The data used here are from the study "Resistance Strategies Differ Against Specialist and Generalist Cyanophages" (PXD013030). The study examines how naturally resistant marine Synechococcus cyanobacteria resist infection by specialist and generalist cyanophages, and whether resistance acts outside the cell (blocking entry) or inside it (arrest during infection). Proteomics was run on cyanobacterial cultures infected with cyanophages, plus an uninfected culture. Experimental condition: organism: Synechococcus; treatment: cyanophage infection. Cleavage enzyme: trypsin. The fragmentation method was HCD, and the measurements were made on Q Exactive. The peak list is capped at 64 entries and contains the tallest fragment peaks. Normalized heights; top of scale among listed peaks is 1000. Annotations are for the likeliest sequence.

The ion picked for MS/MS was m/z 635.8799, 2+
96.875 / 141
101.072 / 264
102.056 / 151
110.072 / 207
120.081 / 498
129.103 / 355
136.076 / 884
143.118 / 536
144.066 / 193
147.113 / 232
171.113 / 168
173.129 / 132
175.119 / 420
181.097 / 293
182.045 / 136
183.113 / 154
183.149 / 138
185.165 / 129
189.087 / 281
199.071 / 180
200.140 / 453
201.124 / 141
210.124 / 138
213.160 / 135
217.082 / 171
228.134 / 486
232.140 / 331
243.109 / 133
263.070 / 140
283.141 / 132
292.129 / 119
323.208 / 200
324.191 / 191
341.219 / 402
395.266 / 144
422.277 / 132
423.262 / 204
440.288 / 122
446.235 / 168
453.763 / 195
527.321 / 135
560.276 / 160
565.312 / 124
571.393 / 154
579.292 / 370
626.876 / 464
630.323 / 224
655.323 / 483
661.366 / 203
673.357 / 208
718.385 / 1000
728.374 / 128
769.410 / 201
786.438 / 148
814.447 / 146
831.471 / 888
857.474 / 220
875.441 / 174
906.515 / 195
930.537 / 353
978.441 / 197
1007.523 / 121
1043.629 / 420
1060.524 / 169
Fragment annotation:
a(1)	101.072
internal-LG-CO	143.118
internal-LG	171.113
y(1)	175.119
internal-VL-CO	185.165
a(2)	200.140
b(2)-H2O	210.124
internal-VL	213.160
b(2)	228.134
y(2)	232.140
b(3)-H2O	323.208
b(3)-NH3	324.191
b(3)	341.219
b(4)-H2O	422.277
b(4)-NH3	423.262
b(4)	440.288
parent-H2O++	626.876
y(7)	661.366
y(8)	718.385
y(9)-NH3	814.447
y(9)	831.471
y(10)	930.537
y(11)	1043.629
Possible peptides:
* QVLVLGGTGTLGR [0.99]
Modified residues: none
Molecular formula: C55H99N17O17
Monoisotopic mass: 1269.7405 Da
Precursor mass error: +3.7 ppm
Intensity explained: 47%
Cleavages seen: 7 of 12
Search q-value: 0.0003
Precursor neutral mass: 1269.745 Da